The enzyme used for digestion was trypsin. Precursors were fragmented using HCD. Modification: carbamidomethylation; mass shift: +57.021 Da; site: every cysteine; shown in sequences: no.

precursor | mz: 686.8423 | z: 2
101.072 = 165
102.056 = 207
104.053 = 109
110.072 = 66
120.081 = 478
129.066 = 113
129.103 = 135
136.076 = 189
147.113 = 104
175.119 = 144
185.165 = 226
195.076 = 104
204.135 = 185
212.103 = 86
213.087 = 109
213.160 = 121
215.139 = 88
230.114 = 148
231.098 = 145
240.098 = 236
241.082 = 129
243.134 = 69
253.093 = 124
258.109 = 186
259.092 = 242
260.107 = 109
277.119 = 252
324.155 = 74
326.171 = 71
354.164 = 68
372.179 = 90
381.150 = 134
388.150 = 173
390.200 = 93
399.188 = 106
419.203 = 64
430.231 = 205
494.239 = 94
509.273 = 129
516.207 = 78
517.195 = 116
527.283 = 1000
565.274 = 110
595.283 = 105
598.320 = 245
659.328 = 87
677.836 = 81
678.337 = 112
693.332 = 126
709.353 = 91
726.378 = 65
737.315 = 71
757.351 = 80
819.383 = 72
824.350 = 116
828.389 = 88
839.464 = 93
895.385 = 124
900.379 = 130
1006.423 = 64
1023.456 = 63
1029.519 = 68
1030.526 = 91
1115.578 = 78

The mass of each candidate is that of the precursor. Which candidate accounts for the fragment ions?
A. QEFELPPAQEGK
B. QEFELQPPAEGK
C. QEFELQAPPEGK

Choice C, QEFELQAPPEGK. Matched b and y ions by option: 6 for A, 7 for B and 9 for C.

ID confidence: 0.99
Peak annotations: {"y1": 147.113, "y2": 204.135, "y4": 430.231, "y5": 527.283, "y6": 598.320, "y7": 726.378, "y8": 839.464, "y10": 1115.578, "b2": 258.109, "y1-H2O": 129.103, "y5-H2O": 509.273, "y7-NH3": 709.353, "b2-H2O": 240.098, "b2-NH3": 241.082, "b3-NH3": 388.150, "b4-H2O": 516.207, "b4-NH3": 517.195, "b6-H2O": 757.351, "b7-H2O": 828.389, "a1": 101.072, "a2": 230.114, "precursor-H2O^2": 677.836, "internal EL-CO": 215.139, "internal EL": 243.134, "internal EF": 277.119, "internal PPE": 324.155, "imm E": 102.056, "imm F": 120.081, "precursor-H2O^2 13C": 678.337}
Another precursor seems to contribute: EEIVYSMENEK (2+), giving b2 259.092, b3 372.179, y3 390.200, y6 737.315, y7 900.379